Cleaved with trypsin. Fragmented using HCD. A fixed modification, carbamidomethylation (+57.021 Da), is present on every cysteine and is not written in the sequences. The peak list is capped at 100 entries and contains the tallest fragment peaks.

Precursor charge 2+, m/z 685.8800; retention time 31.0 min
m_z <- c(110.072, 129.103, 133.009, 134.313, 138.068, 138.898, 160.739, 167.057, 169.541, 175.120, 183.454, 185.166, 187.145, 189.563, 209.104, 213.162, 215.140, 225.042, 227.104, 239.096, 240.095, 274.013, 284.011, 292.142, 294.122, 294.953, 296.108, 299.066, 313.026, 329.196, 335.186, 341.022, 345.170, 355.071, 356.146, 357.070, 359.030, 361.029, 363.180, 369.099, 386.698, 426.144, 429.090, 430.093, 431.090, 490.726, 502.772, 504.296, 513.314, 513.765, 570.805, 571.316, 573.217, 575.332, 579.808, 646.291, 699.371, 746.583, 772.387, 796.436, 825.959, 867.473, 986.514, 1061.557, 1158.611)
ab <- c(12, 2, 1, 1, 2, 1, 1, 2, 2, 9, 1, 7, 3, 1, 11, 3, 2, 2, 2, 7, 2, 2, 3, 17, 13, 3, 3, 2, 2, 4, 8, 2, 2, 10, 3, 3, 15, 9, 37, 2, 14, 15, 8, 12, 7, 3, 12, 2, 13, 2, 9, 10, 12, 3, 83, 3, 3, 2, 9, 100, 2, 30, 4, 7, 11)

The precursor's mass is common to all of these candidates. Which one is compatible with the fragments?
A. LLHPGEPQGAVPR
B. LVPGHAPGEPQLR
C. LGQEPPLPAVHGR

Answer: B
Matched fragment ions of the b and y series: 1 for A, 11 for B and 1 for C.

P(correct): 90%
Identified fragments:
110.072: H immonium
175.120: y1
185.166: a2
209.104: internal HA
213.162: b2
227.104: internal EP
292.142: internal PGH
363.180: internal PGHA
502.772: y9^2+
504.296: b5
513.314: y4
570.805: y11-H2O^2+
575.332: b6
579.808: y11^2+
796.436: y7
867.473: y8
986.514: y9-H2O
1061.557: y10
1158.611: y11